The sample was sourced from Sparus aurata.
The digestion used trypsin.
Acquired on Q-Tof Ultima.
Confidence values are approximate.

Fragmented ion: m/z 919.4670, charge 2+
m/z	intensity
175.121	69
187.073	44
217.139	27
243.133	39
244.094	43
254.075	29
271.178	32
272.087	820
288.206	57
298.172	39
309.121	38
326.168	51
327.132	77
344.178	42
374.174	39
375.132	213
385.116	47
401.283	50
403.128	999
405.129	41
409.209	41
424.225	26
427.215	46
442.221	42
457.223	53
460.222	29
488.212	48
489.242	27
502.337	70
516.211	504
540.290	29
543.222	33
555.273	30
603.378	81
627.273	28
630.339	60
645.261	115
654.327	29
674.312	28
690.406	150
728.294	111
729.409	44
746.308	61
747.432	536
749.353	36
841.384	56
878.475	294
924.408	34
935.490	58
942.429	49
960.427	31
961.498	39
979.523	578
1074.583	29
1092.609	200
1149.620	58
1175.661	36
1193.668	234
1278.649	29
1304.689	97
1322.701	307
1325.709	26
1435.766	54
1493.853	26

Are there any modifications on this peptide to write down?
Yes, the peptide is modified: dimethylation on the N-terminus.

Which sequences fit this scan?
[Dimethyl]-GGEMIETLTMGSTTLIR, probability 90%

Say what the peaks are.
175.121: y1
187.073: GE internal
243.133: IE internal
271.178: y2-NH3
288.206: y2
326.168: IET-H2O internal
344.178: IET internal
374.174: EMI internal
401.283: y3
502.337: y4
603.378: y5
627.273: b6-H2O
690.406: y6
729.409: y7-H2O
747.432: y7
841.384: b8-H2O
878.475: y8
942.429: b9-H2O
961.498: y9-H2O
979.523: y9
1074.583: y10-H2O
1092.609: y10
1175.661: y11-H2O
1193.668: y11
1304.689: y12-H2O
1322.701: y12
1435.766: y13

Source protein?
Fatty acid-binding protein, liver-type (Q4QY75), residues 105 to 121.

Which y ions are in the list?
y1, y2, y3, y4, y5, y6, y7, y8, y9, y10, y11, y12 and y13.

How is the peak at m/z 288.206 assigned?
The ion y2 accounts for m/z 288.206: the last 2 residues (IR), charge 1+.

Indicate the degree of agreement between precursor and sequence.
By calculation the m/z is 919.4735, which means an error of -7.1 ppm.